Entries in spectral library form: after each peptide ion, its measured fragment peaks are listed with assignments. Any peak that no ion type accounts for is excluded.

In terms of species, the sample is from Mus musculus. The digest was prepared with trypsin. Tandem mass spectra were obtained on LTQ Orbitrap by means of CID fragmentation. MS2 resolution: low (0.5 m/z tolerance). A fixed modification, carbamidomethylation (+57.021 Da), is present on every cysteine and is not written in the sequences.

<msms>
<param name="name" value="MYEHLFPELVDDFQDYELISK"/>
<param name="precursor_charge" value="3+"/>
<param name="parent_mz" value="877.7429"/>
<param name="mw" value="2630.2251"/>
<m_z>580.89 630.63 752.58 818.99 821.53 822.52 867.55 868.51 906.07 940.54 995.67 1022.23 1104.63 1134.22 1142.99 1160.76 1161.65 1199.66 1257.65 1372.66</m_z>
<intensity>33 27 16 28 41 22 54 27 28 17 33 15 16 15 56 18 14 100 19 25</intensity>
<ion>"b9 2+" "b10 2+" "y6" "b13 2+" "b6" "b6 M+1" "y7" "y7 M+1" "y15 2+" "b15 2+" "y8" "b16 2+" "y18 2+" "b18-H2O 2+" "b18 2+" "b9" "b9 M+1" "b19 2+" "y10" "y11"</ion>
</msms>
Posterior probability: 0.90

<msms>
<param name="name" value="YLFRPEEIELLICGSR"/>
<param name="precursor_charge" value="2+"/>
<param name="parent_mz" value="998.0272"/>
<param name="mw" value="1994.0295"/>
<m_z>580.42 595.42 705.56 806.46 807.63 818.45 935.56 947.67 988.98 1060.70 1177.59 1189.58 1190.50 1290.86 1291.74 1403.96 1415.85 1416.78 1516.90</m_z>
<intensity>21 13 12 44 12 18 39 16 38 28 29 56 25 14 12 23 100 46 18</intensity>
<ion>"b4" "y10 2+" "y6" "b6" "b6 M+1" "y7" "b7" "y8" "p-H2O 2+" "y9" "b9" "y10" "y10 M+1" "b10" "b10 M+1" "b11" "y12" "y12 M+1" "b12"</ion>
</msms>
Posterior probability: 0.99

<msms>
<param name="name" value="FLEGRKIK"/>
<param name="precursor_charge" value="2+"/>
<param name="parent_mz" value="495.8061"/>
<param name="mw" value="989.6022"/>
<m_z>233.25 260.34 261.25 388.38 389.40 390.34 391.23 487.15 730.58 843.59 844.64</m_z>
<intensity>74 7 53 25 5 38 5 79 100 15 7</intensity>
<ion>"a2" "y2" "b2" "y3" "y3 M+1" "b3" "b3 M+1" "p-H2O 2+" "y6" "y7" "b7"</ion>
</msms>
Posterior probability: 0.98

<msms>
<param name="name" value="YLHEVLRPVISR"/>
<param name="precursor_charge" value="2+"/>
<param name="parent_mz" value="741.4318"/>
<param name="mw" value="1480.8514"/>
<m_z>249.20 414.39 470.57 543.29 554.43 571.46 572.45 603.61 614.45 642.52 710.59 732.70 755.54 823.65 824.59 911.67 912.63 922.73 923.75 939.81 1008.78 1220.80 1290.85 1307.80 1308.74</m_z>
<intensity>6 14 13 14 9 41 9 17 7 17 14 100 7 23 8 20 14 20 12 10 6 10 7 11 8</intensity>
<ion>"a2" "b3" "y8 2+" "b4" "y5-NH3 or b9 2+" "y5" "y5 M+1" "y10 2+" "a5" "b5" "y6-NH3" "p-H2O 2+" "b6" "y7-NH3" "y7-NH3 M+1" "b7" "b7 M+1" "y8-NH3" "y8-NH3 M+1" "y8" "b8" "b10" "b11-NH3" "b11" "b11 M+1"</ion>
</msms>
Posterior probability: 0.99